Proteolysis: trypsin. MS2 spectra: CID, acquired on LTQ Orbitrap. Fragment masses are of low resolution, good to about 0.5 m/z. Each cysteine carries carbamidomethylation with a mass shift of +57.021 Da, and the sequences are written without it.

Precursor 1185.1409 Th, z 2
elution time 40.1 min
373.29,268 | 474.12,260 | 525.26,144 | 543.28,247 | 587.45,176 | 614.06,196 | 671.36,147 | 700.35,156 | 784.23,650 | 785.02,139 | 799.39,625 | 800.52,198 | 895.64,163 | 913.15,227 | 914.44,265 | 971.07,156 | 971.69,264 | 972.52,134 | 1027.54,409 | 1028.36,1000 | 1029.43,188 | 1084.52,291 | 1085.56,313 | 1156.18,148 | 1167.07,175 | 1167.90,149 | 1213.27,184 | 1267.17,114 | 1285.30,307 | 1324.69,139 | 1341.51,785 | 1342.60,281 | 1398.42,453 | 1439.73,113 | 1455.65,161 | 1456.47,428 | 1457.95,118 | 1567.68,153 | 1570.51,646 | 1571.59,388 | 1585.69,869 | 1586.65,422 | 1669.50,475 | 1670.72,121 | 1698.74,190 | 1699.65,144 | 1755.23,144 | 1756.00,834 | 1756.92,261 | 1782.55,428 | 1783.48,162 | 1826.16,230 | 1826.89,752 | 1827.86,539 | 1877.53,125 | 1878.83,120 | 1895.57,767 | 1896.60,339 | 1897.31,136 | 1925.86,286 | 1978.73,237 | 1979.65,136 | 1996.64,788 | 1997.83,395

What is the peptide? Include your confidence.
LSDKVAGIEDQELGDVLLTPTR - 99%

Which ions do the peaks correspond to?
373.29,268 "none" | 474.12,260 "y4" | 525.26,144 "b5-18" | 543.28,247 "b5" | 587.45,176 "none" | 614.06,196 "b6" | 671.36,147 "y12^2 or b7" | 700.35,156 "y6" | 784.23,650 "b8" | 785.02,139 "none" | 799.39,625 "y7" | 800.52,198 "y7 isotope" | 895.64,163 "none" | 913.15,227 "b9" | 914.44,265 "y8" | 971.07,156 "none" | 971.69,264 "none" | 972.52,134 "none" | 1027.54,409 "y19^2" | 1028.36,1000 "b10" | 1029.43,188 "b10 isotope" | 1084.52,291 "y10" | 1085.56,313 "y20^2" | 1156.18,148 "b11" | 1167.07,175 "none" | 1167.90,149 "none" | 1213.27,184 "y11" | 1267.17,114 "none" | 1285.30,307 "b12" | 1324.69,139 "none" | 1341.51,785 "y12" | 1342.60,281 "y12 isotope" | 1398.42,453 "b13" | 1439.73,113 "none" | 1455.65,161 "b14" | 1456.47,428 "y13" | 1457.95,118 "none" | 1567.68,153 "none" | 1570.51,646 "b15" | 1571.59,388 "b15 isotope" | 1585.69,869 "y14" | 1586.65,422 "y14 isotope" | 1669.50,475 "b16" | 1670.72,121 "none" | 1698.74,190 "y15" | 1699.65,144 "y15 isotope" | 1755.23,144 "none" | 1756.00,834 "y16" | 1756.92,261 "y16 isotope" | 1782.55,428 "b17" | 1783.48,162 "b17 isotope" | 1826.16,230 "none" | 1826.89,752 "y17" | 1827.86,539 "y17 isotope" | 1877.53,125 "none" | 1878.83,120 "b18-17" | 1895.57,767 "b18" | 1896.60,339 "b18 isotope" | 1897.31,136 "none" | 1925.86,286 "y18" | 1978.73,237 "b19-18" | 1979.65,136 "b19-18 isotope" | 1996.64,788 "b19" | 1997.83,395 "b19 isotope"

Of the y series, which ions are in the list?
y4, y6, y7, y8, y10, y11, y12, y13, y14, y15, y16, y17, y18, y19 and y20.

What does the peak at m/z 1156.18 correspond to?
m/z 1156.18 is b11: the first 11 residues (LSDKVAGIEDQ), charge 1+.

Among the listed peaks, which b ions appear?
b5, b6, b8, b9, b10, b11, b12, b13, b14, b15, b16, b17, b18 and b19.